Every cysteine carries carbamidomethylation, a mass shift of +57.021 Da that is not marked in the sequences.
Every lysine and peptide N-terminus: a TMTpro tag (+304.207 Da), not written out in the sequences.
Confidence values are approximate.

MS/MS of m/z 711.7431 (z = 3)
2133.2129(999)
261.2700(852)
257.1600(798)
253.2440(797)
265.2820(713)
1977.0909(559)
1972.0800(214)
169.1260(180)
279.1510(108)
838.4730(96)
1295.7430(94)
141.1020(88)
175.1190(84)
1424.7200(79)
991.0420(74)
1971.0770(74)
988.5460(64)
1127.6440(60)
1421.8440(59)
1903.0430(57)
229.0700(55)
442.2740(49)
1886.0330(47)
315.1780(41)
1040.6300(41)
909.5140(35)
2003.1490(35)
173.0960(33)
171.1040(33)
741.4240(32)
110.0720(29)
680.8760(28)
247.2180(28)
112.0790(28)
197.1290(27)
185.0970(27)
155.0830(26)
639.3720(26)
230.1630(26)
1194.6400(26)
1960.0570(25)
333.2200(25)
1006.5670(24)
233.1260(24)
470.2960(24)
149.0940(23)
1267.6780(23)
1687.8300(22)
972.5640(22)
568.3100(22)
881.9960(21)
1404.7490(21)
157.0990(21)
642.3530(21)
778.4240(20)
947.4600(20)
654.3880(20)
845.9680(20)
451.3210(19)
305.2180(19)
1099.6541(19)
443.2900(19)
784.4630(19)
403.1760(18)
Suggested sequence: SKDTSPAPVAEAVPR - 0.90
Molecular formula: C81[13C]14H159N21[15N]4O29
Theoretical neutral mass: 2132.2087 Da
Error: -0.6 ppm
Intensity explained: 24%
Cleavages seen: 10 of 14
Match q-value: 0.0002
Observed mass: 2132.207 Da
Residues the ladder does not order: S1-D3, A10-E11, V13-P14
Identified fragments: y1+ (175.1190) | y4+ (442.2740) | y6+ (642.3530) | y7+ (741.4240) | y8+ (838.4730) | y9+ (909.5140) | y10+ (1006.5670) | y12+ (1194.6400) | b3++ (470.2960) | b4+ (1040.6300) | b5+ (1127.6440) | b7+ (1295.7430) | b12++ (881.9960) | y10-H2O+ (988.5460) | b7-H2O++ (639.3720) | a5+ (1099.6541) | precursor+ (2133.2129)

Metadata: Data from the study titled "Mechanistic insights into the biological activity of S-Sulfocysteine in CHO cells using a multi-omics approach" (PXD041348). The sample is from Cricetulus griseus. Conditions of this sample: run type: fraction series; strain: CHO-K1 GS; material: cells; extract: tryptic peptides, high pH reversed-phase fraction; fraction: fraction 2. Digestion was done with trypsin. Source instrument: timsTOF Pro.